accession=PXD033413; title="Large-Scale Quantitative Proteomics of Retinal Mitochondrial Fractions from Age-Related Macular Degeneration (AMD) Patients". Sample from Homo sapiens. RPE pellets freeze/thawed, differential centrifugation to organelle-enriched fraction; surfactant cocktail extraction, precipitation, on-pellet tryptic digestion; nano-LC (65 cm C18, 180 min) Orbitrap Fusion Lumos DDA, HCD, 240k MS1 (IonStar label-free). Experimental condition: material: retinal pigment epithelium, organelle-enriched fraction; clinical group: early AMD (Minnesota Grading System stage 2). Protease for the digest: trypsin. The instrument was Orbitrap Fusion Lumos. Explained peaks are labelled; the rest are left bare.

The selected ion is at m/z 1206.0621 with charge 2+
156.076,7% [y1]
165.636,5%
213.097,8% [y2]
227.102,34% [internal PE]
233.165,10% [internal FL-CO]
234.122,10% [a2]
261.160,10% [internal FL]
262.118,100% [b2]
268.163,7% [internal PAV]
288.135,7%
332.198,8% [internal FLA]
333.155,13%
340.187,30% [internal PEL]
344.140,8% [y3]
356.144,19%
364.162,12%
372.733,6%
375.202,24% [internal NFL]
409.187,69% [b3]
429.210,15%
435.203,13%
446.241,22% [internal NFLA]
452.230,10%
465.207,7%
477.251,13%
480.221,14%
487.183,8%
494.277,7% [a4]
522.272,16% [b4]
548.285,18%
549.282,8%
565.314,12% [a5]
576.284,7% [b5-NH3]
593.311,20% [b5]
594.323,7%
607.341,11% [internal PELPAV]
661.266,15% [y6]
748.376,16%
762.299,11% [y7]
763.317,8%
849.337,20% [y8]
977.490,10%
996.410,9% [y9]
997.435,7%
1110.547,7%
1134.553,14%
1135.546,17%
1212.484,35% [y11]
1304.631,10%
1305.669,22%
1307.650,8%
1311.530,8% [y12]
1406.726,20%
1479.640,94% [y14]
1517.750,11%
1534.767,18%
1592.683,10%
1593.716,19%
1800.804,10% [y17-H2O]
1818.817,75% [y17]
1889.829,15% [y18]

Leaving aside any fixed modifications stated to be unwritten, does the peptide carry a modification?
No modification to report.

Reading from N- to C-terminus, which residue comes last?
Histidine (H)

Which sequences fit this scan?
#1 FNFLAPELPAVSEFSTSETMGH: confident

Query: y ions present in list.
y1, y2, y3, y6, y7, y8, y9, y11, y12, y14, y17 and y18.

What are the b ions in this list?
b2, b3, b4 and b5.

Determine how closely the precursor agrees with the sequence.
Computed m/z 1206.0648, giving -2.3 ppm error.

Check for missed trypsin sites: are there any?
No.